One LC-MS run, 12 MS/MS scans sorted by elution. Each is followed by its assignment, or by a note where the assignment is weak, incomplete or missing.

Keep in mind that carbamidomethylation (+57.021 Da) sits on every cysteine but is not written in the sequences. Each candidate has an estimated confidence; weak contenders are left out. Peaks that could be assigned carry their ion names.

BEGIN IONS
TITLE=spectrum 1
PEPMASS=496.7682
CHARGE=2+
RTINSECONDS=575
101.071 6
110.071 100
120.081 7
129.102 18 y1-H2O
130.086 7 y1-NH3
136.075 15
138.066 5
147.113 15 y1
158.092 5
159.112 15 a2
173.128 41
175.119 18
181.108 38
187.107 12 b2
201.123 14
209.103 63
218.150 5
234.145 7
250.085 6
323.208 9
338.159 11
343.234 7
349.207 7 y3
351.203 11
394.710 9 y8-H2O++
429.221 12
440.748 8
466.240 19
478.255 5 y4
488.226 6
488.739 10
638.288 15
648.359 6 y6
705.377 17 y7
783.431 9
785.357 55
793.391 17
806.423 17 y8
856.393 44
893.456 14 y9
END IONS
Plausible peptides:
  VSTGGLETTK | 99%

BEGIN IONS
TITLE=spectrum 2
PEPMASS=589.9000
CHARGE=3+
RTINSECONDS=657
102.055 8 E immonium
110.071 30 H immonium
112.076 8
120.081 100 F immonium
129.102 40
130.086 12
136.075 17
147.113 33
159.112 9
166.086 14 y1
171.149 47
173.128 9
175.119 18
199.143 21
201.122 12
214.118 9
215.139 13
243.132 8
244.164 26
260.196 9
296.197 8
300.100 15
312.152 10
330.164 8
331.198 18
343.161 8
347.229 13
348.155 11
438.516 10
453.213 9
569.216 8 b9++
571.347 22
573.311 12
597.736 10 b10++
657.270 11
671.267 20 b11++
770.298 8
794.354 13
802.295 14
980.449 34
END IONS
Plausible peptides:
  CAHHNNHHEGFM(ox)NF | 65%

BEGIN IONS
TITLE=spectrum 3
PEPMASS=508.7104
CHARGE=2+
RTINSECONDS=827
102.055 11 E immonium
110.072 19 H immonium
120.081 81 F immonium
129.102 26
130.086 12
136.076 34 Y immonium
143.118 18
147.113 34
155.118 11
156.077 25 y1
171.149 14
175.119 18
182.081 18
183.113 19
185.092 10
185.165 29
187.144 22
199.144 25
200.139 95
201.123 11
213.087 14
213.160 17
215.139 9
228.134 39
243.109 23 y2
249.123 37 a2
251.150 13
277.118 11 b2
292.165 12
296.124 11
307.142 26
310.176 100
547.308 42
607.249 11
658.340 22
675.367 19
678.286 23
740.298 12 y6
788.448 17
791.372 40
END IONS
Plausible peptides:
  FEGNYYSH | 40%

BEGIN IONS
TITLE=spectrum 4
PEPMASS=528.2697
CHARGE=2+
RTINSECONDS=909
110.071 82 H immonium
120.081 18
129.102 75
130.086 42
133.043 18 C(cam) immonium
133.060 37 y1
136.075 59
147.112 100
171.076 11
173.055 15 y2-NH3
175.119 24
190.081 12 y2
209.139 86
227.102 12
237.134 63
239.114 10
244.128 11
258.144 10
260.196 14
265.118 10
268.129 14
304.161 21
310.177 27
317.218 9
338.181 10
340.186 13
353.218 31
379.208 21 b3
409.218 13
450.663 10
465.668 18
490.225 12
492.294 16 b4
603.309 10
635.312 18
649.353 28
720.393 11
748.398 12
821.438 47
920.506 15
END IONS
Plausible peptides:
  IQHIICTGN | 70%

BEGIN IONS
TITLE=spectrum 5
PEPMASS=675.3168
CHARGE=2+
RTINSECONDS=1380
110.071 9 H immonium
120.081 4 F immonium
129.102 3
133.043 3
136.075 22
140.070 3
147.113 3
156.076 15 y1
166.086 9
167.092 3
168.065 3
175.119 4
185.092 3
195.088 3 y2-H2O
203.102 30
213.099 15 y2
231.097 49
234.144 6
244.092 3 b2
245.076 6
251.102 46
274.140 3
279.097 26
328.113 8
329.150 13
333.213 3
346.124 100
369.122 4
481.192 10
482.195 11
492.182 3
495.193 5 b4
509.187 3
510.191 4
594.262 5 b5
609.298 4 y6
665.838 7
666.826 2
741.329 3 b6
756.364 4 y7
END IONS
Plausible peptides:
  NENHVFPDAIGH | 85%

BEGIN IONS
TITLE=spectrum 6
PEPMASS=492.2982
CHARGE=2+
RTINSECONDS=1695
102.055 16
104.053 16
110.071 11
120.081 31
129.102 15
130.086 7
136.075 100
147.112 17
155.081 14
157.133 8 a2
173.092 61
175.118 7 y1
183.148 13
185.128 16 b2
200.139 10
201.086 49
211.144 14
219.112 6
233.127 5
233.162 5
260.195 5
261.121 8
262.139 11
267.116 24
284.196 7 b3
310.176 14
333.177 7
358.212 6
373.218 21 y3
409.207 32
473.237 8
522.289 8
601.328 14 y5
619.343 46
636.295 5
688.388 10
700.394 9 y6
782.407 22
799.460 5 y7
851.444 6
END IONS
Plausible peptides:
  LAVVIDPTR | 80%

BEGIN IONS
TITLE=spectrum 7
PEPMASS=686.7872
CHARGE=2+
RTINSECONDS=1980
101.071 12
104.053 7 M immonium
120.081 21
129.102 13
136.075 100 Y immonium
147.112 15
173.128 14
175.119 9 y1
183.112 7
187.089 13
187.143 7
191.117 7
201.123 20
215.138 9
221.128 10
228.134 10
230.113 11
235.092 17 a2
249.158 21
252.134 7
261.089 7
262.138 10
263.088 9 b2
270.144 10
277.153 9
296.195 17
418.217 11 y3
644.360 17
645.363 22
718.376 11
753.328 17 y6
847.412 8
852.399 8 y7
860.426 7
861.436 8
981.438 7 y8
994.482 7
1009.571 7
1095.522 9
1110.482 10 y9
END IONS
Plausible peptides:
  MMEEVGYDGWR | 99%

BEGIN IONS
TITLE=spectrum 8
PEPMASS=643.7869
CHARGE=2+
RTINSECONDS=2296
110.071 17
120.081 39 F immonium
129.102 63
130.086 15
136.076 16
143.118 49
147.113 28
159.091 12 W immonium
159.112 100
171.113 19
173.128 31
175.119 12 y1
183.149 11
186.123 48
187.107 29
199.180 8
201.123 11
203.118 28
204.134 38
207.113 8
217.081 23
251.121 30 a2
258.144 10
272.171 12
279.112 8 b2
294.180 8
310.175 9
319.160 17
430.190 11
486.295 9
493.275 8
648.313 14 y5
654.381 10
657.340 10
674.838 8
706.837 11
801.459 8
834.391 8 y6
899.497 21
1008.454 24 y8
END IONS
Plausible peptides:
  FMSSWAEICR | 70%

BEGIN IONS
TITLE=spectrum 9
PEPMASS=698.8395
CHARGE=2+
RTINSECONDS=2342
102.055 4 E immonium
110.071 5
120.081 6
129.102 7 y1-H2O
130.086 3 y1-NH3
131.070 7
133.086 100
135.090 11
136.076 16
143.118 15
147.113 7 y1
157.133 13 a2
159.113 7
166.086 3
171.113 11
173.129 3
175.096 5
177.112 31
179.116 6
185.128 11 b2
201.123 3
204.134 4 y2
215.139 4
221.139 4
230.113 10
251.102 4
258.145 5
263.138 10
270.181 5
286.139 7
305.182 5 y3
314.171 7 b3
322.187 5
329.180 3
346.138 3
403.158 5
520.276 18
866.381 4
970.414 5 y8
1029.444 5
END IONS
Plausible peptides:
  ALELCCTLMTGK | 85%

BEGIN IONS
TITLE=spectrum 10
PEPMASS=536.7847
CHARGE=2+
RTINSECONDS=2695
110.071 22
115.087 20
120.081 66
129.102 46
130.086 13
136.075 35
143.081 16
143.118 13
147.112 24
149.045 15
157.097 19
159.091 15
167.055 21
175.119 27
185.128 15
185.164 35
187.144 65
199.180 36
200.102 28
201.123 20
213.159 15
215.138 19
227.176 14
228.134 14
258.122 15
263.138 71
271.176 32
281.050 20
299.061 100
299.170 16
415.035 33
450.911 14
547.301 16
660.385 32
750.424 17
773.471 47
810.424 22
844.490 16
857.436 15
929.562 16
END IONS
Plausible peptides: unknown

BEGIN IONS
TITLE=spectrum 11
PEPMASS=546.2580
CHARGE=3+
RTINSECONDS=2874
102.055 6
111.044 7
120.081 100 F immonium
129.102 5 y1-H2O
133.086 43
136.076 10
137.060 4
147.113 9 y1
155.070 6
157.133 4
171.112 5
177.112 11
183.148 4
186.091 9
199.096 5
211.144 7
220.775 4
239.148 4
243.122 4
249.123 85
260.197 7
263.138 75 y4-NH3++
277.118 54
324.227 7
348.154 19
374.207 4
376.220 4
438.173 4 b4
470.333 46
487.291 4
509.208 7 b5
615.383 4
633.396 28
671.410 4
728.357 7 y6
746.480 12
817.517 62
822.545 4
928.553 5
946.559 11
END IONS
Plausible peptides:
  HGDQAADTLADFFTK | 30%

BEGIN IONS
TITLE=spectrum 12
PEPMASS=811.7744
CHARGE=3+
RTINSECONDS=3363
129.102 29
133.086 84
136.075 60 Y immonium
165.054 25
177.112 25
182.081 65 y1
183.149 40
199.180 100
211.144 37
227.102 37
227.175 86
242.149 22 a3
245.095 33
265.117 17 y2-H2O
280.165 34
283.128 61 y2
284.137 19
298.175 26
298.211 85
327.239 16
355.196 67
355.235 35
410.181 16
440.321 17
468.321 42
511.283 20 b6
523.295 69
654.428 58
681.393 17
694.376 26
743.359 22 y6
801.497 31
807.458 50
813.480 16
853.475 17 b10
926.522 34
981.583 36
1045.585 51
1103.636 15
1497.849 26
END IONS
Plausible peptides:
  TAPLGAISAAPWGSALILPISYTY | 60%

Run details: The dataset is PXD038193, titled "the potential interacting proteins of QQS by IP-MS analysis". The sample is from Arabidopsis thaliana. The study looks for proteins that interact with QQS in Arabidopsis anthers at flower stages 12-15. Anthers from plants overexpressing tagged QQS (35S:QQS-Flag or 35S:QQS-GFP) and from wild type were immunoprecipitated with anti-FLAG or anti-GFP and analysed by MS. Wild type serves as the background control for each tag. Protease: trypsin. Spectra were recorded on LTQ using HCD fragmentation.